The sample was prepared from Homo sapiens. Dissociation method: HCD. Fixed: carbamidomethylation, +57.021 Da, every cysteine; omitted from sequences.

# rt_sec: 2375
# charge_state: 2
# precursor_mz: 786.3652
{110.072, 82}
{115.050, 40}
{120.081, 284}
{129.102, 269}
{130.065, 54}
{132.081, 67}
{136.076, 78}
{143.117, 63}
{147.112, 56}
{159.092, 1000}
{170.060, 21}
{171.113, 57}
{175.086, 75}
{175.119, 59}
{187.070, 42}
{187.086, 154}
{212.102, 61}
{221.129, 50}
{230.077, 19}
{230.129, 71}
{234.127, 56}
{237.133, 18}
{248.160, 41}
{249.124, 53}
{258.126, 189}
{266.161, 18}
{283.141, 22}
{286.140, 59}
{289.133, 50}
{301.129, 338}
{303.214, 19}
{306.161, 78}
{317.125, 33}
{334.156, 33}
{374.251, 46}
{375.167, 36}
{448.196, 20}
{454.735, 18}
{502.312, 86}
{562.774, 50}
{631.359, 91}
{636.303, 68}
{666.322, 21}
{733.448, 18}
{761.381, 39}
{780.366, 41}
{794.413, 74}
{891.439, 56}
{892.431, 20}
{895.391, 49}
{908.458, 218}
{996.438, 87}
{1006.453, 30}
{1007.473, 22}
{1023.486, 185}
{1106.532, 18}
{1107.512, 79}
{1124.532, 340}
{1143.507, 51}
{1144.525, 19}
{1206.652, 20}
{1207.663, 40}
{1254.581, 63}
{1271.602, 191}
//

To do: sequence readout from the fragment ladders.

Precursor m/z = 786.3652, charge = 2+, neutral mass = 1570.716 Da.

y ions, from the C-terminus, starting at water plus a proton (19.018):
y1 147.112: +128.094 = K
y2 303.214: +156.102 = R
y3 374.251: +71.037 = A
y4 502.312: +128.061 = Q
y5 631.359: +129.047 = E
y6 794.413: +163.054 = Y
y7 908.458: +114.045 = N
y8 1023.486: +115.028 = D
y9 1124.532: +101.046 = T
y10 1271.602: +147.070 = F
Beyond the last y ion, up to the whole peptide (MH+): 300.12 = tentatively H + Y, or N + W, order unknown

b ladder, read from the N-terminal end, beginning with a proton (1.007):
b? 115.050: +114.043 = maybe N, or G + G
b? 301.129: +186.079 = W
b? 448.196: +147.067 = F

Putting the steps together: <114.043>WFTDNYEQARK. This is not a full sequence.

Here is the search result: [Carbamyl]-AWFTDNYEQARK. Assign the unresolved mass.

[Carbamyl]-A weighs 114.043, for the gap of 114.043.
Peptide mass: 1570.716 Da (calculated).

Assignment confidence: near certain, 99%
Annotated peaks:
m/z 115.05: b1
m/z 120.08: immonium F
m/z 129.10: y1-H2O
m/z 136.08: immonium Y
m/z 147.11: y1
m/z 159.09: immonium W
m/z 221.13: internal FT-CO
m/z 230.08: internal DN
m/z 249.12: internal FT
m/z 301.13: b2
m/z 303.21: y2
m/z 306.16: internal WF-CO
m/z 334.16: internal WF
m/z 374.25: y3
m/z 448.20: b3
m/z 454.74: y7++
m/z 502.31: y4
m/z 562.77: y9++
m/z 631.36: y5
m/z 636.30: y10++
m/z 794.41: y6
m/z 891.44: y7-NH3
m/z 908.46: y7
m/z 1006.45: y8-NH3
m/z 1023.49: y8
m/z 1106.53: y9-H2O
m/z 1107.51: y9-NH3
m/z 1124.53: y9
m/z 1254.58: y10-NH3
m/z 1271.60: y10